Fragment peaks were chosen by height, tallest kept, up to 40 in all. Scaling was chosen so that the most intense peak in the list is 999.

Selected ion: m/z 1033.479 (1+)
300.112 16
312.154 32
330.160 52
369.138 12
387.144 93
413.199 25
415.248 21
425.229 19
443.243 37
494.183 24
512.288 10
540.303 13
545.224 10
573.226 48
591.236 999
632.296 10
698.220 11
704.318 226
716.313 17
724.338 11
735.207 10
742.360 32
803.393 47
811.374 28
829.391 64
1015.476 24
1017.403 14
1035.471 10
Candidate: ETVLPSDSW
Conf.: confident
Intensity explained: 93%
Backbone bonds with an ion: 6 of 8
From protein: T-cell immunoglobulin and mucin domain-containing protein 4 (TIMD4, Q96H15)
Peak annotations:
300.112 16 int. PSD
312.154 32 n/a
330.160 52 b3+
369.138 12 n/a
387.144 93 int. PSDS
413.199 25 int. LPSD
415.248 21 a4+
425.229 19 b4-H2O+
443.243 37 b4+
494.183 24 y4+
512.288 10 n/a
540.303 13 b5+
545.224 10 n/a
573.226 48 y5-H2O+
591.236 999 y5+
632.296 10 n/a
698.220 11 n/a
704.318 226 y6+
716.313 17 n/a
724.338 11 b7-H2O+
735.207 10 n/a
742.360 32 b7+
803.393 47 y7+
811.374 28 b8-H2O+
829.391 64 b8+
1015.476 24 prec-H2O+
1017.403 14 n/a
1035.471 10 n/a

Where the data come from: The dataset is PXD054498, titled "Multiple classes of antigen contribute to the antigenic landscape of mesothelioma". The sample was taken from Homo sapiens. The sample: material: pleural effusion cells; clinical group: epithelioid malignant pleural mesothelioma; extract: HLA class I peptides (W6/32 immunoprecipitation). The spectra come from peptides that were not subjected to protease digestion. For these measurements the instrument was Bruker Daltonics timsTOF series.